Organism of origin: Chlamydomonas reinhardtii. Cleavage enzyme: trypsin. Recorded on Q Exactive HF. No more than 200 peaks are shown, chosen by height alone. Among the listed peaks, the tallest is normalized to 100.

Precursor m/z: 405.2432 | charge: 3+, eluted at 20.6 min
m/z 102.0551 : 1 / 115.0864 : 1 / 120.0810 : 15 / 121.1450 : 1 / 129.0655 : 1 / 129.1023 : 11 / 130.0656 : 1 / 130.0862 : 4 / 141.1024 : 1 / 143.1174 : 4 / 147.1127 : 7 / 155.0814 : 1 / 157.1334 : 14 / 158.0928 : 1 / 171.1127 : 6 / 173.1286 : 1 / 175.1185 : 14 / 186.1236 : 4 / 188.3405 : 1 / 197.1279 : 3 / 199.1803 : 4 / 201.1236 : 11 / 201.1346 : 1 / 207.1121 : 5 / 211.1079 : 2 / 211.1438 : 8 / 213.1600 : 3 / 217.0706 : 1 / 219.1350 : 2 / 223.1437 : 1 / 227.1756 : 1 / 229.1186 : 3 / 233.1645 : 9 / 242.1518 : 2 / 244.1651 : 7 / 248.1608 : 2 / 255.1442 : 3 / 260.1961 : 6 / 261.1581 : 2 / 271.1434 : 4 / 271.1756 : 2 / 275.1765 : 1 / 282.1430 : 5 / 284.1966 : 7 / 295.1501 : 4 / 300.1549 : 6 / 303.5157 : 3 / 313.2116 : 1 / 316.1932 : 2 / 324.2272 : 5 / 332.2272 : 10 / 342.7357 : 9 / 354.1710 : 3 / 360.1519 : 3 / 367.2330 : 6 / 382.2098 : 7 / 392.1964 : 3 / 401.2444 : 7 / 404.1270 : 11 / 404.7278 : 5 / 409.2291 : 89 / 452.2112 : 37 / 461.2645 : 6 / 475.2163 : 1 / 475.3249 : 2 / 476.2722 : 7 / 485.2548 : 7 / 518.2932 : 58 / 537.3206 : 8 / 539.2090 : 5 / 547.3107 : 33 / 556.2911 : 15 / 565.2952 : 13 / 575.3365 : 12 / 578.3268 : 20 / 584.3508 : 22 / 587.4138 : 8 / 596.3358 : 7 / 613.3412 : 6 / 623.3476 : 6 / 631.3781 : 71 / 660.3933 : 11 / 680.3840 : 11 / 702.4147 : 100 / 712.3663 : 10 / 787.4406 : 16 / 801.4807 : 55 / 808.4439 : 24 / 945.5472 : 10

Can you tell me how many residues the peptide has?
The peptide has 12 residues.

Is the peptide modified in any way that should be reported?
None to report.

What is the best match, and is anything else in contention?
EVAIVALGEGKK (99%)

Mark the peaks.
y7 702.4147, y6 631.3781, y5 518.2932, y8 801.4807, y1-H2O 129.1023, a2 201.1236, y3 332.2272, int. VAI 284.1966, y1 147.1127, y8^2 401.2444, b3 300.1549, b3-H2O 282.1430, y1-NH3 130.0862, b2 229.1186, b2-H2O 211.1079, y6^2 316.1932, int. ALG 242.1518, a1 102.0551

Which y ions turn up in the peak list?
y1, y3, y5, y6, y7 and y8.